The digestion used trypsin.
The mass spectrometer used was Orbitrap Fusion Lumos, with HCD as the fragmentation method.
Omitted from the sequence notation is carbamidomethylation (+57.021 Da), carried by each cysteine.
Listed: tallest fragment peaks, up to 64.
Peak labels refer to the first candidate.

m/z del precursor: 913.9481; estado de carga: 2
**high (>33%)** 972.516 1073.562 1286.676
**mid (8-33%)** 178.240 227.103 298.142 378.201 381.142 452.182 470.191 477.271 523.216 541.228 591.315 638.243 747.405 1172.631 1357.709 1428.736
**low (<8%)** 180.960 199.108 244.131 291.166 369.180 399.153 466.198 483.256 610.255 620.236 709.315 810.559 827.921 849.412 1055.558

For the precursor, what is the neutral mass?
1825.882 Da; that is (m/z − 1.00728) times 2.

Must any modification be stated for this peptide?
Yes. The peptide carries the following: deamidation on N1.

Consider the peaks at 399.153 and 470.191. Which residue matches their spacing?
Observed 71.038, residue mass 71.037, matched to alanine (A).

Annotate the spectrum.
291.166	y_3
378.201	y_4
477.271	y_5
591.315	y_6
747.405	y_8
972.516	y_11
1073.562	y_12
1172.631	y_13
1286.676	y_14
1357.709	y_15
1428.736	y_16
827.921	y_18^2
399.153	b_4
470.191	b_5
541.228	b_6
1055.558	y_12-18
381.142	b_4-18
452.182	b_5-18
523.216	b_6-18
638.243	b_7-17
199.108	internal PE-28
227.103	internal PE
244.131	internal VSG
298.142	internal PEA
369.180	internal PEAA

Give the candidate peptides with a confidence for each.
- N(+0.98)GPEAANVTGPAGVNVSGSK [0.98]

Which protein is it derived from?
CSD domain-containing protein (cey-3, P91398), residues 124 to 143.

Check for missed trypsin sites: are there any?
None present.